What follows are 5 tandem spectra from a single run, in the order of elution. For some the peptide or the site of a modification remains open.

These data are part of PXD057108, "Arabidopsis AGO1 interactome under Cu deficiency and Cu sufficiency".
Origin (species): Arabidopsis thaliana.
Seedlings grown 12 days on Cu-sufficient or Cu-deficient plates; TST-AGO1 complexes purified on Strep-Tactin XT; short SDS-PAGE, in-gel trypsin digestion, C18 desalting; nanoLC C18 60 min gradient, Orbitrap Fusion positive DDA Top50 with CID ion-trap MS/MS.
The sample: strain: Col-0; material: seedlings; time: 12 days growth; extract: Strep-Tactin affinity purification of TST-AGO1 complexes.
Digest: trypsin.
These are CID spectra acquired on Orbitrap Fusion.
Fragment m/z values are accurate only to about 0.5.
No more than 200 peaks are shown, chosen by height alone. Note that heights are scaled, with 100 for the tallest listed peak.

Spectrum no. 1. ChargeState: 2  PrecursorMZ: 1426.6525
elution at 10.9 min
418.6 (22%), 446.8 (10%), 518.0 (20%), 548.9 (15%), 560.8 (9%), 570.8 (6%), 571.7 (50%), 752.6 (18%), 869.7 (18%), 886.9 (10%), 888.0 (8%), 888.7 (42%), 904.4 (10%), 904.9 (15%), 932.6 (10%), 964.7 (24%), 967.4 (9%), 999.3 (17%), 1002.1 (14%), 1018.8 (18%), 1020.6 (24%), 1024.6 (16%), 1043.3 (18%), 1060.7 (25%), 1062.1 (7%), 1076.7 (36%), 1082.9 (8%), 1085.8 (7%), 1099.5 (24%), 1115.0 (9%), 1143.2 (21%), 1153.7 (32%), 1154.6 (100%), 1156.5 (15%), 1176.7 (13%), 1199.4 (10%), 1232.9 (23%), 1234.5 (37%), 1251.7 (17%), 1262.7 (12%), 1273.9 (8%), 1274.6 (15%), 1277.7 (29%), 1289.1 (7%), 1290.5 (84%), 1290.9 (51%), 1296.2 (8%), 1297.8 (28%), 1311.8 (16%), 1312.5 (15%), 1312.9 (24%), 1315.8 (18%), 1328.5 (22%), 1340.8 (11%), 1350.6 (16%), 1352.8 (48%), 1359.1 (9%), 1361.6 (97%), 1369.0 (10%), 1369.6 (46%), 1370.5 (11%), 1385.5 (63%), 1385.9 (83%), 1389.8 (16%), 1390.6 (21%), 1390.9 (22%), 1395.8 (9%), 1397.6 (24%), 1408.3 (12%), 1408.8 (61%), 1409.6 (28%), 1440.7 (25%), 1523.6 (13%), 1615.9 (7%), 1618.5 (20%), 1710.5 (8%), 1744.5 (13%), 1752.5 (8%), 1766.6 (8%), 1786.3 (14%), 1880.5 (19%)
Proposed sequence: no peptide assigned

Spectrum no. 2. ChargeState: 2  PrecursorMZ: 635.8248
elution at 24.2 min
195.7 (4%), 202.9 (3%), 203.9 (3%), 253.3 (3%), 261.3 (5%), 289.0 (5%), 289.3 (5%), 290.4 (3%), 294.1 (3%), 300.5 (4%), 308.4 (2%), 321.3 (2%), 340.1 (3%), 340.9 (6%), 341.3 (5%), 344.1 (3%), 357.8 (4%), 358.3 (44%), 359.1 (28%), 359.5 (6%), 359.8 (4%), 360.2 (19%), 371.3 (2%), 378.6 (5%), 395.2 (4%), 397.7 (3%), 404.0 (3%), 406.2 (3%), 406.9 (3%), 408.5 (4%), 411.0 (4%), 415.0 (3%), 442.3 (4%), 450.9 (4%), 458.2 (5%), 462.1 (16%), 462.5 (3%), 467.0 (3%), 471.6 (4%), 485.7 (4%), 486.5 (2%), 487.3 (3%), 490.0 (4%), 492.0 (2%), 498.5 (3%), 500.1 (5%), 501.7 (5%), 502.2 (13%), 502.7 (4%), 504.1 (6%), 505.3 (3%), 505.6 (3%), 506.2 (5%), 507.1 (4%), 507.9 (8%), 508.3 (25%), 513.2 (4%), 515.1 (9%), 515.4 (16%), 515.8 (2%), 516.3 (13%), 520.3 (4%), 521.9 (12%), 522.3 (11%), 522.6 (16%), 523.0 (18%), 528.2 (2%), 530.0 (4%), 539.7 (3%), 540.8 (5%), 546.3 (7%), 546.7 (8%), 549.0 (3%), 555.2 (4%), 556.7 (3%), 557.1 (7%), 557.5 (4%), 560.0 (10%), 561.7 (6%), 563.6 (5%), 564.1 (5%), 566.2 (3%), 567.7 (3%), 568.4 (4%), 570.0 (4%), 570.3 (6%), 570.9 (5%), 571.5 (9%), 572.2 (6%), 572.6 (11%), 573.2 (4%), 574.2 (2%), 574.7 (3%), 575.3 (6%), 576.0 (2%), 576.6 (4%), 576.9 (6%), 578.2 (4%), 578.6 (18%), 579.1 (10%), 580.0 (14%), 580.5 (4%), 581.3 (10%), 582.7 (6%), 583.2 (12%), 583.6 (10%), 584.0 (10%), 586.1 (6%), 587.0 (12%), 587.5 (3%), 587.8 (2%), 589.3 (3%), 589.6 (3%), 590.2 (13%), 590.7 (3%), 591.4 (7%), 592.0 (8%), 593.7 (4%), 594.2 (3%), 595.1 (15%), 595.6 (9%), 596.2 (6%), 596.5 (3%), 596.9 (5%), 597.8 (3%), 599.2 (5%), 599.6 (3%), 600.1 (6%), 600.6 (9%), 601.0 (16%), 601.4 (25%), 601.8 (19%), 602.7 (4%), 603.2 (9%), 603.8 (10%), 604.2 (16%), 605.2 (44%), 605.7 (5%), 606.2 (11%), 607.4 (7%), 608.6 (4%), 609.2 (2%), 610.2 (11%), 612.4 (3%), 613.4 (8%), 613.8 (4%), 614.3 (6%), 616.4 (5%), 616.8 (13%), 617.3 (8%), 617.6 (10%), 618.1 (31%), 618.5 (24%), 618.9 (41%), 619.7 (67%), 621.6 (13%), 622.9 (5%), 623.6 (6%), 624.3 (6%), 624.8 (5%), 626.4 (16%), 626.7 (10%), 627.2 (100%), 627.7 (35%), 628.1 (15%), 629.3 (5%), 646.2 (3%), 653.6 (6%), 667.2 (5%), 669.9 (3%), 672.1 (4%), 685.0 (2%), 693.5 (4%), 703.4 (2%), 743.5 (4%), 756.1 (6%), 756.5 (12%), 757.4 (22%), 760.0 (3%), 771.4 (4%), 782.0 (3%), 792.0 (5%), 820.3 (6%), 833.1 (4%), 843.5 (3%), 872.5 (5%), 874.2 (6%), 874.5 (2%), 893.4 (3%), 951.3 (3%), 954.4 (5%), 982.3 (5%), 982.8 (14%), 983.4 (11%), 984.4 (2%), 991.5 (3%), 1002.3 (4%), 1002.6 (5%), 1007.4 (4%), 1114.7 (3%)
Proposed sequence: none found

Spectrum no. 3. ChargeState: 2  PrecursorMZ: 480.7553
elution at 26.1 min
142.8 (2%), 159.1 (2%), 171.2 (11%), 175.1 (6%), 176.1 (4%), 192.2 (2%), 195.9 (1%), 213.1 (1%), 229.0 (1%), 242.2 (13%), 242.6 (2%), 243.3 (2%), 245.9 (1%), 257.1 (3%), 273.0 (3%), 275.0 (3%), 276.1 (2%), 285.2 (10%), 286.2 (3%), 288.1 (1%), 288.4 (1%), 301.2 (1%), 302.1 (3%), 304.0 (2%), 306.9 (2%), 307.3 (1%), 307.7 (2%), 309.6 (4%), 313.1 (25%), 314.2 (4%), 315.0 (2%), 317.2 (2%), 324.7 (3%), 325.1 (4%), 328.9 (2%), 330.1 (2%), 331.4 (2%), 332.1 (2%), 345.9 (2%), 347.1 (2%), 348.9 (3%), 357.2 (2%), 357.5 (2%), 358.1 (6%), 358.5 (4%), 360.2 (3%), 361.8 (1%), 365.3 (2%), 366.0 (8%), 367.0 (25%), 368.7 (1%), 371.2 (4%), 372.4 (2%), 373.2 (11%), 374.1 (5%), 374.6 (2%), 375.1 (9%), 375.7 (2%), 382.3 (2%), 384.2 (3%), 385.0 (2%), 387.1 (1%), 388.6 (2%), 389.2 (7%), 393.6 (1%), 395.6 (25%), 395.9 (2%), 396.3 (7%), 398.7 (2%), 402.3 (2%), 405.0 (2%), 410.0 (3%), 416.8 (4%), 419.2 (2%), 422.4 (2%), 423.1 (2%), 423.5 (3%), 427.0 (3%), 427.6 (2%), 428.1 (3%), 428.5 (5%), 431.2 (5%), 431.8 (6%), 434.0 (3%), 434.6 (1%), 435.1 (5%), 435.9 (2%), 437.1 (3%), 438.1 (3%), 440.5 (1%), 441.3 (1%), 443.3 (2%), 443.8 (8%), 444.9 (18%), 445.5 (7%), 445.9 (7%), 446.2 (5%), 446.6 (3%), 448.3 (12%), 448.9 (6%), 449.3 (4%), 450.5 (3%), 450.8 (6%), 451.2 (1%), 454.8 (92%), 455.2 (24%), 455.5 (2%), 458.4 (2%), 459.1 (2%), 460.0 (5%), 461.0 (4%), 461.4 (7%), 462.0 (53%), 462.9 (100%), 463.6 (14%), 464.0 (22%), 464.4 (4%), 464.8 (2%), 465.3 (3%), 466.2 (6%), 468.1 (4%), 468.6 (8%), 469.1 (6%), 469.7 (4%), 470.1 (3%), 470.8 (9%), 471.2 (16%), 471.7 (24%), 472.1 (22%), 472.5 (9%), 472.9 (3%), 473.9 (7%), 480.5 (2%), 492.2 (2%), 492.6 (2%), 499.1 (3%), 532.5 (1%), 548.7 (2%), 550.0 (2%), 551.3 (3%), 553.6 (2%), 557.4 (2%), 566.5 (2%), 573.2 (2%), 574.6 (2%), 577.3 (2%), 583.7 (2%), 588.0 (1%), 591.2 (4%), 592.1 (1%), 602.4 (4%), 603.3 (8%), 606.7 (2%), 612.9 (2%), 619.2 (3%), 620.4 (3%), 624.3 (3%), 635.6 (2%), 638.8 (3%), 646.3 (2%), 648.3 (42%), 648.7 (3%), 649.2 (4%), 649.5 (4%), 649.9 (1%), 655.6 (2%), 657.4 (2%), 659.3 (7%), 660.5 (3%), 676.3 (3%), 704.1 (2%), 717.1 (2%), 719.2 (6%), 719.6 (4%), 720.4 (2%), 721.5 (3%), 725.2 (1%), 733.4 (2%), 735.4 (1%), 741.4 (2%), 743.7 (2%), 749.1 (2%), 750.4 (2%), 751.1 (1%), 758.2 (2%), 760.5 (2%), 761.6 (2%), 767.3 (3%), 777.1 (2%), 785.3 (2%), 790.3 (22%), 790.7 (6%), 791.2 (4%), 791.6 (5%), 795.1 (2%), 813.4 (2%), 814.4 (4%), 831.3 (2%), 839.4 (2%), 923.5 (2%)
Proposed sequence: GLAAPSETSK - 60%; else other - 40%
Explained peaks: {"171.2": "b_2", "242.2": "b_3", "285.2": "a_4", "313.1": "b_4", "395.6": "y_8++", "471.7": "p-H2O++", "551.3": "y_5", "648.3": "y_6", "790.3": "y_8", "814.4": "b_9"}

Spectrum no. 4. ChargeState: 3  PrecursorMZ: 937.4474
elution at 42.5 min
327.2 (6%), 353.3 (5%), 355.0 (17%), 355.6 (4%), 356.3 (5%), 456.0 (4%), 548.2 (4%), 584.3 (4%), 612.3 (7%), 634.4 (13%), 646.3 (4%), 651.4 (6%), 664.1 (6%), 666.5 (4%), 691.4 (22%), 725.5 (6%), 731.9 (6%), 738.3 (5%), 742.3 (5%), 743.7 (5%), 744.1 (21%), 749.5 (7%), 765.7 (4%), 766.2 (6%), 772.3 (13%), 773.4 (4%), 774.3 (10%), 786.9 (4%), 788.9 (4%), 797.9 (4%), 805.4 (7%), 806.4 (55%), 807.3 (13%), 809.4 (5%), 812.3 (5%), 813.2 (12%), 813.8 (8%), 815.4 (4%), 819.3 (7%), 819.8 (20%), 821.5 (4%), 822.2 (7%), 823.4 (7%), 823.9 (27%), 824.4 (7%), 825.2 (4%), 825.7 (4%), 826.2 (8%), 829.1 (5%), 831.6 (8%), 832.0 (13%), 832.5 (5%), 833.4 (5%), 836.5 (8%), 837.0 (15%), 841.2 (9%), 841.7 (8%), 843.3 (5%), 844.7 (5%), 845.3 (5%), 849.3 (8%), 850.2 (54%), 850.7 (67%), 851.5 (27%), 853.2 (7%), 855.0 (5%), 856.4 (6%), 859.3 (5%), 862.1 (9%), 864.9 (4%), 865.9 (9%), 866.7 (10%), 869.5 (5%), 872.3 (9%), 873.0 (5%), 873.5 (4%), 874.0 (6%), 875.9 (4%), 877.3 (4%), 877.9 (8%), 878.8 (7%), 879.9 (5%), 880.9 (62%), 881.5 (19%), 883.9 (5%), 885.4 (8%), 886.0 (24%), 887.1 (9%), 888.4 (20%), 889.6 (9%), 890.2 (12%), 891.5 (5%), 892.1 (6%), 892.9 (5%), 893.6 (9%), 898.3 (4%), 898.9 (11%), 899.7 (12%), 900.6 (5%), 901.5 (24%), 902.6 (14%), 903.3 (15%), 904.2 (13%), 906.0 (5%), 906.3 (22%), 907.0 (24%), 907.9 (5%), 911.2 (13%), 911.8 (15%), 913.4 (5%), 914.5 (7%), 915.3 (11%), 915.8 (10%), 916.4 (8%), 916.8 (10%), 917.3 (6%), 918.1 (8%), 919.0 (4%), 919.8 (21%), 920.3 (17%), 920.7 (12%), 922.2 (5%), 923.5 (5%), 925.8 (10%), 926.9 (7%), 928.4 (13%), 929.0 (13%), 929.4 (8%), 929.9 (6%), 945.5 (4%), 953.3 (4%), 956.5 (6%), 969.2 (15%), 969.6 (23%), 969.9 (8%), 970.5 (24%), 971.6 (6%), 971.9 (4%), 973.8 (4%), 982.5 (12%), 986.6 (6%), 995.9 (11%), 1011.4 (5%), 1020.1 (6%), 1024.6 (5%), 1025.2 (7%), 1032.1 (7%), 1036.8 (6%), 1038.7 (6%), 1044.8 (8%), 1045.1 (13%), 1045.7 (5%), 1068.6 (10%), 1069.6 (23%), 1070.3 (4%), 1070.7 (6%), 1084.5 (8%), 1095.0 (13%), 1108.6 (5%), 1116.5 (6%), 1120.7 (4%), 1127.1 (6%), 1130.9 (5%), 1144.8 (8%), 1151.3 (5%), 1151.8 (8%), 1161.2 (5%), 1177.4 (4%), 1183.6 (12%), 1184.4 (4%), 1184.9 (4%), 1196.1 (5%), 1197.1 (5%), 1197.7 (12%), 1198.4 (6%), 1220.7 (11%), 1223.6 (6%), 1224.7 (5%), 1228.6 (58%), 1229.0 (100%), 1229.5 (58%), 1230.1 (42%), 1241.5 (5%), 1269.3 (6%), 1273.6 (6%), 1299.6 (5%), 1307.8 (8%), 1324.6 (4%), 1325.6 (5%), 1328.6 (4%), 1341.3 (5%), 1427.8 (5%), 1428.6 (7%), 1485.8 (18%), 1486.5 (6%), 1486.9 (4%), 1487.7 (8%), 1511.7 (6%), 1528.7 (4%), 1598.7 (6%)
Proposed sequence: TPGVPGDETTEKLPDESGVEPTENSPK - 85%; else other - 15%
Formula: C118H188N30O49
Precursor error: +2.2 ppm
Explained peaks: {"772.3": "y_7", "773.4": "y_7 M+1", "877.9": "b_17++", "901.5": "y_8", "902.6": "y_8 M+1", "906.3": "b_18++", "928.4": "y_17++", "982.5": "y_9-H2O", "1068.6": "b_21++", "1084.5": "b_11", "1151.8": "y_21++", "1183.6": "b_23++", "1229.0": "y_23++", "1273.6": "y_12", "1485.8": "y_14"}

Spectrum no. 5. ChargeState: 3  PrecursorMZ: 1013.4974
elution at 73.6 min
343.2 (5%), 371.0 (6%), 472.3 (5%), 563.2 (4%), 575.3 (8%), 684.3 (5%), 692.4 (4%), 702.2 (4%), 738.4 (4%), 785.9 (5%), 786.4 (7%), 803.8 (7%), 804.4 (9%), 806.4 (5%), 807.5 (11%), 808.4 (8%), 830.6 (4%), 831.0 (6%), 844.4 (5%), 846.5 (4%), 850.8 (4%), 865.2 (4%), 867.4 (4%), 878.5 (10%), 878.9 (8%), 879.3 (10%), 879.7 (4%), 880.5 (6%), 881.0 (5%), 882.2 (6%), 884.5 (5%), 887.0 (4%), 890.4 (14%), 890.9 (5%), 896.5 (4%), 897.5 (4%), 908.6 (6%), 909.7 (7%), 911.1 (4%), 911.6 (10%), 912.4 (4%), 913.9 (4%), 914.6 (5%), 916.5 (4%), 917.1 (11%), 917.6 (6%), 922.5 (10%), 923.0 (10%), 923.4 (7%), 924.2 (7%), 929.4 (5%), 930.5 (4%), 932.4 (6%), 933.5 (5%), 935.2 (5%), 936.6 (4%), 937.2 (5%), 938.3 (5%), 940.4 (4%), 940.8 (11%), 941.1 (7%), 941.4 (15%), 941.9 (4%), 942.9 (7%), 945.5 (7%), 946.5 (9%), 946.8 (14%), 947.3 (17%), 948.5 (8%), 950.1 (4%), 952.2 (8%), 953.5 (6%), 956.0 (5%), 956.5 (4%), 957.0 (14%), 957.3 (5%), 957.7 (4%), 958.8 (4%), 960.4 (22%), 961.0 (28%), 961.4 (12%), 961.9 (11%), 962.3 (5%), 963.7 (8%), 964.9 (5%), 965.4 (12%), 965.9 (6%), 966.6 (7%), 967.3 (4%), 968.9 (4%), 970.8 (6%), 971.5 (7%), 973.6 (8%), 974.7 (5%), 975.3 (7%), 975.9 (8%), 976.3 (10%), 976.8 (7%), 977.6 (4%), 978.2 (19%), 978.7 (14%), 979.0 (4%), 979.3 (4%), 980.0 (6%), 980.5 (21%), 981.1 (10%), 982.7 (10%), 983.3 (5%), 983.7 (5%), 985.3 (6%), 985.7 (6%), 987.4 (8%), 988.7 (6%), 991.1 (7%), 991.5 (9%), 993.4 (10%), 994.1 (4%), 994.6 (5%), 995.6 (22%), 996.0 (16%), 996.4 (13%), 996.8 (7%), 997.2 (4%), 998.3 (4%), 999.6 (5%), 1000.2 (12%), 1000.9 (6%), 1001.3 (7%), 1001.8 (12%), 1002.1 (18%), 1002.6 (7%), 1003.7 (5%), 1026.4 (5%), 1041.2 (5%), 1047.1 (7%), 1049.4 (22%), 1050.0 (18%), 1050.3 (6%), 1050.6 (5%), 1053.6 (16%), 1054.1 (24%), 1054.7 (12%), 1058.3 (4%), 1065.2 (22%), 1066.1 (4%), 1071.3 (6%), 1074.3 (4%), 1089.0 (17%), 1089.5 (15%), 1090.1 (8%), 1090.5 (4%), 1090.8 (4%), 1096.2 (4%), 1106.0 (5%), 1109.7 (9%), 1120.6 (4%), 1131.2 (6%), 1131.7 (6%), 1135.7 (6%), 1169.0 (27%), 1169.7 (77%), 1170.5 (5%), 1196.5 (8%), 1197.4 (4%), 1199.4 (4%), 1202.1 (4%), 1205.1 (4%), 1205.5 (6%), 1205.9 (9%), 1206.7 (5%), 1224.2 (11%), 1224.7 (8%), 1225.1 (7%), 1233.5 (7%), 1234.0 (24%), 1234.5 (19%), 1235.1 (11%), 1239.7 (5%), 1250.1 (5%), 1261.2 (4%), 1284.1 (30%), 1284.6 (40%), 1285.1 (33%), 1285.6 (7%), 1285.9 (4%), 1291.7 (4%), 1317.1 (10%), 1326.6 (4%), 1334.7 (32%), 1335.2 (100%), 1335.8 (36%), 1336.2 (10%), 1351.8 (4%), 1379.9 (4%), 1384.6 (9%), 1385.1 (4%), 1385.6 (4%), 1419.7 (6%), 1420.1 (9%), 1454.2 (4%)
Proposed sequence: VTAVTTEC[Carbamidomethyl]AFDALNAASLLEREVEDASR - 90%
Formula: C127H208N36O48S
Precursor error: +1.4 ppm
Explained peaks: {"472.3": "b_5", "890.4": "y_24+++", "922.5": "y_17++", "1053.6": "y_19++", "1089.0": "y_20++", "1169.0": "y_21++", "1234.0": "y_22++", "1284.1": "y_23++", "1334.7": "y_24++", "1384.6": "y_25++", "1420.1": "y_26++"}